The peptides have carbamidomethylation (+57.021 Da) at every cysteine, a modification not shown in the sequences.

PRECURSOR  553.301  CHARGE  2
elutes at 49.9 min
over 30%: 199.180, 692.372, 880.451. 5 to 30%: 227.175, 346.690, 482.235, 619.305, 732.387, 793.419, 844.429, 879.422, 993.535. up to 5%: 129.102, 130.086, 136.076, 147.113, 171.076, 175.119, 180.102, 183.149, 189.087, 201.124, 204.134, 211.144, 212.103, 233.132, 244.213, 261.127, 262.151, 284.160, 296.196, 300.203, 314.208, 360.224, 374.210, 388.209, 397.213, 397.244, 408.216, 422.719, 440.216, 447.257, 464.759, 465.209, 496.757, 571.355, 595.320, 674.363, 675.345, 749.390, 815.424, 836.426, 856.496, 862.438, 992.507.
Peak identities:
147.113: y1
204.134: y2
360.224: y4
447.257: y5
619.305: y7
732.387: y8
879.422: y9
440.216: y9(2+)
992.507: y10
496.757: y10(2+)
227.175: b2
374.210: b3
129.102: y1-H2O
130.086: y1-NH3
815.424: y9-CH4SO
408.216: y9-CH4SO(2+)
464.759: y10-CH4SO(2+)
199.180: a2
Candidate peptides:
- ILM(ox)IGDSGVGK | 99%
PTMs: oxidation on M3
Elemental formula: C47H84N12O16S
Share of listed intensity explained: 35%
Bonds covered: 8 of 10
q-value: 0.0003
Species: Entamoeba histolytica
Observed mass: 1104.587 Da
Another precursor seems to contribute: IISTPIGYSR [z=2] - y1 175.119, y2 262.151, b3 314.208, y4 482.235, y5 595.320, y6 692.372, y7 793.419, y8 880.451, y9 993.535

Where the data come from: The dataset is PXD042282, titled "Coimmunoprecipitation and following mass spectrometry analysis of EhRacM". Derived from Entamoeba histolytica HM-1:IMSS. Conditions of this sample: strain: HM-1:IMSS; material: trophozoites; genotype: empty vector (pEhEx-HA mock); treatment: DSP crosslinking; medium: BIS medium; extract: anti-HA co-immunoprecipitation eluate. Enzyme: trypsin. The data come from Orbitrap Fusion Lumos.